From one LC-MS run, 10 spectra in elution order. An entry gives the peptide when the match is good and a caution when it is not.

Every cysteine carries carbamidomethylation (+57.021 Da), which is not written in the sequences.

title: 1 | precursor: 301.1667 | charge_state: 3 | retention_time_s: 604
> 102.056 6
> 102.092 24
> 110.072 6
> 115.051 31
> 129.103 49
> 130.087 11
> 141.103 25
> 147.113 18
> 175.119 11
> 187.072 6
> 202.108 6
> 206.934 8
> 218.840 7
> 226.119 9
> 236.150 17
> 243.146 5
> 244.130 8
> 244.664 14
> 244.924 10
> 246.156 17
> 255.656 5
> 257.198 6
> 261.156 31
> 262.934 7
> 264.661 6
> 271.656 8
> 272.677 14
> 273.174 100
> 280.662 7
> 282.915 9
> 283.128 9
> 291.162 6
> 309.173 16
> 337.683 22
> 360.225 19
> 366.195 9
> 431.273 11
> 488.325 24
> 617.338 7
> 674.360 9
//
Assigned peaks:
y1 175.119
y2 246.156
y4 617.338
y4^2 309.173
y5 674.360
y5^2 337.683
y6^2 366.195
immonium E 102.056
Possible sequences:
* LGGGEK(gg)AR (probable, 90%)
Cleavages seen: 5 of 7
From protein: Methylcrotonoyl-CoA carboxylase beta chain, mitochondrial (MCCC2, Q9HCC0)
Residues: 65-72
Order taken from the database: L1-G2, E5-K6

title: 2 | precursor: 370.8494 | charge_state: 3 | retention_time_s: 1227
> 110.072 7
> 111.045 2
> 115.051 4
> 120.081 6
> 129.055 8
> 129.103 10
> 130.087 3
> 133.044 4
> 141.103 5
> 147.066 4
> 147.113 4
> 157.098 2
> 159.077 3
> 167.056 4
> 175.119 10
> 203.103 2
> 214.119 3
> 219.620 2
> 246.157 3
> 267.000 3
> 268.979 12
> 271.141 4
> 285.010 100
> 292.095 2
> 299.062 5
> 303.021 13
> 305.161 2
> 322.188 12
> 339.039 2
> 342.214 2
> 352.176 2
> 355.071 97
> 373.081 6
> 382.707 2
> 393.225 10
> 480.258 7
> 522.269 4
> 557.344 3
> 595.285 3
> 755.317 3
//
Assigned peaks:
y1 175.119
y2 322.188
y3 393.225
y4 480.258
y5 595.285
y6 755.317
y2-NH3 305.161
immonium F 120.081
immonium C(cam) 133.044
Possible sequences:
* LK(gg)CDSAFR (probable, 90%)
Cleavages seen: 6 of 7
From protein: Cyclic GMP-AMP synthase (CGAS, Q8N884)
Residues: 197-204
Order taken from the database: L1-K2

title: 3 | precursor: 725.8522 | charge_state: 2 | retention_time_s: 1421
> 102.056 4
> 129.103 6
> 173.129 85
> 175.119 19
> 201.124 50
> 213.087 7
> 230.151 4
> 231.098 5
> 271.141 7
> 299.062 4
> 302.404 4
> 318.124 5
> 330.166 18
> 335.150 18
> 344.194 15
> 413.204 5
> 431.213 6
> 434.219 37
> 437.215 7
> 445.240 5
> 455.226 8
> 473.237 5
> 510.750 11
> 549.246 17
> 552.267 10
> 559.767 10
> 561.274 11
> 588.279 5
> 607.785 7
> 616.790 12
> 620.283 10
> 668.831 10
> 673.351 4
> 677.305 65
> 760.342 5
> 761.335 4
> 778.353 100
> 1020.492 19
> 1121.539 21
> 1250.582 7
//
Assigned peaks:
y1 175.119
y2 335.150
y3 434.219
y4 549.246
y5 620.283
y6 677.305
y7 778.353
y8 1020.492
y8^2 510.750
y9 1121.539
y9^2 561.274
y10 1250.582
b2 201.124
b3 330.166
b4 431.213
b5 673.351
y2-NH3 318.124
y7-H2O 760.342
y9-H2O^2 552.267
y10-H2O^2 616.790
b4-H2O 413.204
a2 173.129
int ET-H2O 213.087
int ET 231.098
int TK(gg) 344.194
int TK(gg)T 445.240
int ETK(gg)-H2O 455.226
int ETK(gg) 473.237
immonium E 102.056
Possible sequences:
* SLETK(gg)TGADVCR (confident, 99%)
Cleavages seen: 10 of 11
From protein: Condensin-2 complex subunit G2 (NCAPG2, Q86XI2)
Residues: 174-185
Order taken from the database: S1-L2

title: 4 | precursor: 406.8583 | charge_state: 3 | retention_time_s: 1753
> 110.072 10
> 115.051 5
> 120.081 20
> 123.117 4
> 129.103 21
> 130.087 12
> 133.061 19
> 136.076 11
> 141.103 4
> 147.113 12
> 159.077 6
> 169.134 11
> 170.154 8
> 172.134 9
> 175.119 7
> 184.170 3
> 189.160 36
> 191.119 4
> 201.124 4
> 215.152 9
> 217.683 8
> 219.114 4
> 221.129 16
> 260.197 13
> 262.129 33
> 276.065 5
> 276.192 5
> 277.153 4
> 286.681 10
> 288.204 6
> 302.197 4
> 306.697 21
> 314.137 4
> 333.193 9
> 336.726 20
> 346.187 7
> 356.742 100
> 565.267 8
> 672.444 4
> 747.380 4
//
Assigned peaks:
y1 147.113
y2 333.193
y5 747.380
b2 276.065
y1-H2O 129.103
y1-NH3 130.087
Possible sequences:
* DCPVGK(gg)DWK (probable, 90%)
Cleavages seen: 4 of 8
From protein: Nonsense-mediated mRNA decay factor SMG8 (SMG8, Q8ND04)
Residues: 247-255
Order taken from the database: D1-C2, P3-V4, G5-D7

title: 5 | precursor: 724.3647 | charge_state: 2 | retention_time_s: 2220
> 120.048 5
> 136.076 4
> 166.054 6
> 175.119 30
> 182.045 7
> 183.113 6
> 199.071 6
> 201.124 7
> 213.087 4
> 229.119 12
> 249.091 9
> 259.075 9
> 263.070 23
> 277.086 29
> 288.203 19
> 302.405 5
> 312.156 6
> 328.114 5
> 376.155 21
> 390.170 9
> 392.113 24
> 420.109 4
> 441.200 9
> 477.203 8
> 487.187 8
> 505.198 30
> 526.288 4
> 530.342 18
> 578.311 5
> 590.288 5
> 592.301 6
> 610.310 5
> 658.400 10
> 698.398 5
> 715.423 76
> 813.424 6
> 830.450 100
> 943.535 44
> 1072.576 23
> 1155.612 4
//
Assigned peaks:
y1 175.119
y2 288.203
y3 530.342
y4 658.400
y5 715.423
y6 830.450
y7 943.535
y8 1072.576
y9^2 610.310
b2 229.119
b3 376.155
b4 505.198
y5-NH3 698.398
y6-NH3 813.424
y9-CH4SO 1155.612
y9-CH4SO^2 578.311
b3-CH4SO 312.156
b4-CH4SO 441.200
b4-H2O 487.187
a2 201.124
a4 477.203
int M(ox)E-CO 249.091
int M(ox)E-H2O 259.075
int DM(ox) 263.070
int M(ox)E 277.086
int M(ox)EI 390.170
int DM(ox)E 392.113
Possible sequences:
* LDM(ox)EIDGQK(gg)LR (confident, 99%)
Cleavages seen: 9 of 10
From protein: SWI/SNF-related matrix-associated actin-dependent regulator of chromatin subfamily B member 1 (SMARCB1, Q12824)
Residues: 191-201
Order taken from the database: L1-D2

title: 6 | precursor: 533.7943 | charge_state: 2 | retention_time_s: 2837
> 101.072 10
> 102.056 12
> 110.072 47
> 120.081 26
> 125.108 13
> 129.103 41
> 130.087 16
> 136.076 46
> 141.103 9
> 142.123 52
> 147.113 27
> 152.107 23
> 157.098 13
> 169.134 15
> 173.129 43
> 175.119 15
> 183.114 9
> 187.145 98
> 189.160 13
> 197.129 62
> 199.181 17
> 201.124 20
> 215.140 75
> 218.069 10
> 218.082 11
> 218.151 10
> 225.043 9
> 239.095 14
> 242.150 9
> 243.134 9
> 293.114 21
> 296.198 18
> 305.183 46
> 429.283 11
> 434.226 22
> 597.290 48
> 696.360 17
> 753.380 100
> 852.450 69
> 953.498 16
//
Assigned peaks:
y1 147.113
y2 218.151
y3 305.183
y4 434.226
y5 597.290
y6 696.360
y7 753.380
y8 852.450
y9 953.498
b2 215.140
y1-H2O 129.103
y1-NH3 130.087
y2-NH3 201.124
b2-H2O 197.129
b3-H2O 296.198
a2 187.145
int VG 157.098
int YE 293.114
immonium E 102.056
immonium Y 136.076
Possible sequences:
* LTVGVYESAK (confident, 99%)
Cleavages seen: 9 of 9
From protein: Growth arrest and DNA damage-inducible protein GADD45 beta (GADD45B, O75293)
Residues: 36-45
Order taken from the database: none

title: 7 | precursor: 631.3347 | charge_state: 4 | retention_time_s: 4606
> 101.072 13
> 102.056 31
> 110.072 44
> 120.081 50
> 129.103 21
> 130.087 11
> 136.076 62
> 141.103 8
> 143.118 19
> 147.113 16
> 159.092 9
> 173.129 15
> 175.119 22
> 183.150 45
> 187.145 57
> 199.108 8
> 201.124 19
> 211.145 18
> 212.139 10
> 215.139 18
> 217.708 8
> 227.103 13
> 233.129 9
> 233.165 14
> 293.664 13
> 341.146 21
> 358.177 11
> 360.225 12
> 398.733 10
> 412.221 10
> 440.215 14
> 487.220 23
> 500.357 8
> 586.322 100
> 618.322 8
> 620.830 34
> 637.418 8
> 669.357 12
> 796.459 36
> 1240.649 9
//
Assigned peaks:
y1 147.113
y3 360.225
y5 586.322
y5^2 293.664
y7 796.459
y7^2 398.733
b10 1240.649
b10^2 620.830
b11^2 669.357
y1-H2O 129.103
y1-NH3 130.087
a2 233.165
int PL-CO 183.150
int EP-CO 199.108
int PL 211.145
int EP 227.103
int PEN 341.146
int PPY 358.177
int PENV 440.215
int PPYE 487.220
immonium E 102.056
immonium H 110.072
immonium F 120.081
immonium Y 136.076
Possible sequences:
* FLEHK(gg)GPVFAPPYEPLPENVK (probable, 90%)
Cleavages seen: 6 of 20
From protein: DNA topoisomerase 1 (TOP1, P11387)
Residues: 219-239
Order taken from the database: F1-A10, P12-E14, P15-L16, P17-E18, N19-V20

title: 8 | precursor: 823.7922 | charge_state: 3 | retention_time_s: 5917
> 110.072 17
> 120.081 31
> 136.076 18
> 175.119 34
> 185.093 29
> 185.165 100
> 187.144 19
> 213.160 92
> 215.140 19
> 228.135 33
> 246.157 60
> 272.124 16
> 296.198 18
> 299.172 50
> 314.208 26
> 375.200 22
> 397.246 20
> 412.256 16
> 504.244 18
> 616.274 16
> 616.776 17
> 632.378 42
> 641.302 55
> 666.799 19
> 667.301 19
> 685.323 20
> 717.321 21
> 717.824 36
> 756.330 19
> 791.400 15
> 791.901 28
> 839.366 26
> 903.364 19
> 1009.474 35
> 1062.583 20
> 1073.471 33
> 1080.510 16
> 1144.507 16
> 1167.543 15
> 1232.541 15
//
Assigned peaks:
y6 632.378
y9 1062.583
b2 228.135
b3 299.172
b4 412.256
immonium F 120.081
Possible sequences:
* INALIK(gg)AAGVNVEPFWPGLFAK (possible, 60%)

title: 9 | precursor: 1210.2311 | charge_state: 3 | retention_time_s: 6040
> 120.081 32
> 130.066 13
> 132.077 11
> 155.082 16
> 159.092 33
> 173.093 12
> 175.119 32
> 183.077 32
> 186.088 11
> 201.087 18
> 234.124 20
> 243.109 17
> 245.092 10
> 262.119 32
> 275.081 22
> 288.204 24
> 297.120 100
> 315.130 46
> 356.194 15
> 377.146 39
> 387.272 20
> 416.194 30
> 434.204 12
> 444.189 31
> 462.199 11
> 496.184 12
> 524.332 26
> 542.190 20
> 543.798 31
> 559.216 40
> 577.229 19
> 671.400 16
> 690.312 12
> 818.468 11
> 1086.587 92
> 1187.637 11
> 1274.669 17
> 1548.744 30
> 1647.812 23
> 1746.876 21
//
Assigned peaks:
y1 175.119
y2 288.204
y3 387.272
y4 524.332
y5 671.400
y6 818.468
y9 1086.587
y9^2 543.798
y10 1187.637
y11 1274.669
y13 1548.744
y14 1647.812
y15 1746.876
b2 201.087
b3 315.130
b4 462.199
b5 577.229
b6 690.312
b2-H2O 183.077
b3-H2O 297.120
b4-H2O 444.189
b5-H2O 559.216
a2 173.093
a4 434.204
int PG 155.082
int AN 186.088
int NF-CO 234.124
int NQ 243.109
int NF 262.119
int CN 275.081
int INQ 356.194
int NFD 377.146
int PGNF 416.194
immonium F 120.081
immonium W 159.092
Possible sequences:
* EANFDINQLYDCNWVVVNCSTPGNFFHVLR (confident, 99%)
Cleavages seen: 17 of 29
From protein: 2-oxoglutarate dehydrogenase complex component E1 (OGDH, Q02218)
Residues: 814-843
Order taken from the database: E1-A2, N7-V15, N18-C19, P22-N24

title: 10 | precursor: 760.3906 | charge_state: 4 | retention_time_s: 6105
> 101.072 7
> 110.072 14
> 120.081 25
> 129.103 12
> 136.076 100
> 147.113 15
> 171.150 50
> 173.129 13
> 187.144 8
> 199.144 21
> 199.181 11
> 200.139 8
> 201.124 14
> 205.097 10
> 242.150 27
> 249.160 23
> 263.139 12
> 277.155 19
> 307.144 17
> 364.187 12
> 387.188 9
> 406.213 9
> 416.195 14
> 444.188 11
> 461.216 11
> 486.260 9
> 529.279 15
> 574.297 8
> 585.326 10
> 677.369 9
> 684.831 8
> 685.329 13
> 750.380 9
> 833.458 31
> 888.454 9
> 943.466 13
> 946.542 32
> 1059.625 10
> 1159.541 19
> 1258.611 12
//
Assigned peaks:
y1 147.113
y8 943.466
y10 1159.541
y10^3 387.188
y11 1258.611
y13^2 750.380
y15^2 888.454
b2 199.144
b6 585.326
y1-H2O 129.103
y12-H2O^2 684.831
y12-NH3^2 685.329
a2 171.150
int TV-CO 173.129
int TV 201.124
int IQ 242.150
int YI-CO 249.160
int VY 263.139
int YI 277.155
int YTV 364.187
immonium Q 101.072
immonium H 110.072
immonium Y 136.076
Possible sequences:
* VVGSELVDTYTVYIIQVTDGSHEWTVK (probable, 90%)
Cleavages seen: 8 of 26
From protein: Nischarin (NISCH, Q9Y2I1)
Residues: 21-47
Order taken from the database: G3-L6, V7-V12, Y13-I14, I15-Q16, T18-D19, G20-V26
Probable co-eluting peptide: FGANAILGVSLAVCK, charge 2, m/z 760.42; its peaks: b2 205.097, y2 307.144, y3 406.213, b5 461.216, b6 574.297, y6 677.369, y8 833.458, y9 946.542, y10 1059.625

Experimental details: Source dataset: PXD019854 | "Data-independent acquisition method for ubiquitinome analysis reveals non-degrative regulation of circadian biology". The sample analysed here came from Homo sapiens. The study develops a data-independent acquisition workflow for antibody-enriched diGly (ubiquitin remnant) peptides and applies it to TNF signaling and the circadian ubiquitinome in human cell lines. Lysis in SDC buffer, reduction/alkylation, trypsin/LysC digestion; basic reversed-phase fractionation into 96 fractions concatenated into pools; K-ε-GG antibody diGly enrichment; nanoLC (50 cm C18) on Q Exactive HF-X, DDA Top12 HCD for library. Conditions of this sample: strain: U2OS; material: cells; treatment: MG132 (proteasome inhibitor); dose: 10 µM; time: 4 h; medium: DMEM with 10% fetal bovine serum; extract: diGly (K-ε-GG) antibody enrichment; fraction: pool P2. Protein digestion was performed with trypsin. Fragmented by HCD.